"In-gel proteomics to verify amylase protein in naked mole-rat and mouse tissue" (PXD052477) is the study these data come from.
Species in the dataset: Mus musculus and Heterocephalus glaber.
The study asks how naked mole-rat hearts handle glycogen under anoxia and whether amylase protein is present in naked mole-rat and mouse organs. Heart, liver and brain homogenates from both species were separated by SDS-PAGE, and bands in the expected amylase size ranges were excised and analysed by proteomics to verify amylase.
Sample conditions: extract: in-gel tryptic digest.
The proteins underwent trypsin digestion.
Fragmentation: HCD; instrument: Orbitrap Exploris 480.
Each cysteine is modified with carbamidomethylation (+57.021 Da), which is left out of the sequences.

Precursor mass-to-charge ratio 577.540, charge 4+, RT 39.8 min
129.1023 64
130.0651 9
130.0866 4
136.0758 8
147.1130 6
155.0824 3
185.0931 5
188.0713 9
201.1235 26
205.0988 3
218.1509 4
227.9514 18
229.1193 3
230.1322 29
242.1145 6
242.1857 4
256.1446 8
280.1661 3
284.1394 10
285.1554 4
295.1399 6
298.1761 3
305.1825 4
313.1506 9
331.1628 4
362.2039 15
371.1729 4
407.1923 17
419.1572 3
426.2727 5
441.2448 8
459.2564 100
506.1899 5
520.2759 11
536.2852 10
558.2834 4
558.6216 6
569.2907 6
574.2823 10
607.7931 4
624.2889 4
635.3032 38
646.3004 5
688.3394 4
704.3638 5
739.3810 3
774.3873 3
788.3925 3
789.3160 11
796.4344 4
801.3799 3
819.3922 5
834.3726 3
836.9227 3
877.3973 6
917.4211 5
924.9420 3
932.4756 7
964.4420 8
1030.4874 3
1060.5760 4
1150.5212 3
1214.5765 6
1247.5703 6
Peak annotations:
- y1-H2O, 129.1023
- y1-NH3, 130.0866
- immonium Y, 136.0758
- y1, 147.1130
- int PG, 155.0824
- int PS, 185.0931
- a2, 201.1235
- y2, 218.1509
- b2, 229.1193
- y5 2+, 230.1322
- int PGS, 242.1145
- int IK, 242.1857
- int PW-CO, 256.1446
- int PSL-H2O, 280.1661
- int PW, 284.1394
- int PSL, 298.1761
- y3, 305.1825
- int PGSA, 313.1506
- y4, 362.2039
- int PWS, 371.1729
- int KYD, 407.1923
- int AS(-18.01)YD, 419.1572
- int PSLK, 426.2727
- y5-H2O, 441.2448
- y5, 459.2564
- b4, 520.2759
- y16 3+, 558.2834
- y16 3+ iso1, 558.6216
- y6, 574.2823
- y12 2+, 624.2889
- b5, 635.3032
- y13 2+, 688.3394
- y15 2+, 788.3925
- b7-H2O, 801.3799
- b7, 819.3922
- y16 2+, 836.9227
- y9, 877.3973
- b16 2+, 924.9420
- b8, 932.4756
- y10, 964.4420
- b9, 1060.5760
- y11, 1150.5212
- y12, 1247.5703
Sequence: DIKYDPSLKPWSAS(-18.01)YDPGSAK (favoured); DIKYDPSLKPWS(-18.01)ASYDPGSAK (outside chance)
Too few site-determining ions to place the modification firmly.
Neutral mass: 2306.131 Da